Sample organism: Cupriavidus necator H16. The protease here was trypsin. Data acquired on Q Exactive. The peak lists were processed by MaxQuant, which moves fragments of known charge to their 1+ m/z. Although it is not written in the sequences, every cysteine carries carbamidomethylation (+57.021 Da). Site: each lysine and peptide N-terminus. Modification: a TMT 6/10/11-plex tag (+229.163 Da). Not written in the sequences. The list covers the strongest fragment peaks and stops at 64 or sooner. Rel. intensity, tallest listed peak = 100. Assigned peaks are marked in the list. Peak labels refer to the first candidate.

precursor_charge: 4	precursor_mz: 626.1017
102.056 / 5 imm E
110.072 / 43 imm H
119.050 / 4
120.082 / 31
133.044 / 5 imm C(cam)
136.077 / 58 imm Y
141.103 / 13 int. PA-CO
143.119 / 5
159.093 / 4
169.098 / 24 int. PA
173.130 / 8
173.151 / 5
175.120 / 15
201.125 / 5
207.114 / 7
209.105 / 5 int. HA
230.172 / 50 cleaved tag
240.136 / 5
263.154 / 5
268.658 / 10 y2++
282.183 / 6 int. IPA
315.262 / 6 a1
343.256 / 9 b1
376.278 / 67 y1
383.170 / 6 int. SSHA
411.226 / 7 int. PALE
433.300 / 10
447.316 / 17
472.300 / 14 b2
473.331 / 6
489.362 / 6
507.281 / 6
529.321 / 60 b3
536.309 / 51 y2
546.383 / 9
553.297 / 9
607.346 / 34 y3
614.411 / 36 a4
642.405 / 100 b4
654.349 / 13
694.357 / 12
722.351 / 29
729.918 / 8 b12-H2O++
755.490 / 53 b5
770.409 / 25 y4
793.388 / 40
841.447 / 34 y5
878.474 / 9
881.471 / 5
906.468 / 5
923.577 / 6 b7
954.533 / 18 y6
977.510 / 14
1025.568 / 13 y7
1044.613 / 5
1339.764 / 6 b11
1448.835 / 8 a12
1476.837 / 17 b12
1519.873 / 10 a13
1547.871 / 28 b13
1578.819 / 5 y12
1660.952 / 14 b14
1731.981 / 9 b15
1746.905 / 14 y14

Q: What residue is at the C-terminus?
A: Lysine (K).

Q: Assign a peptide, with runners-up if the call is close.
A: IEGIIPALESSHAIAYACK
Assignment confidence: firm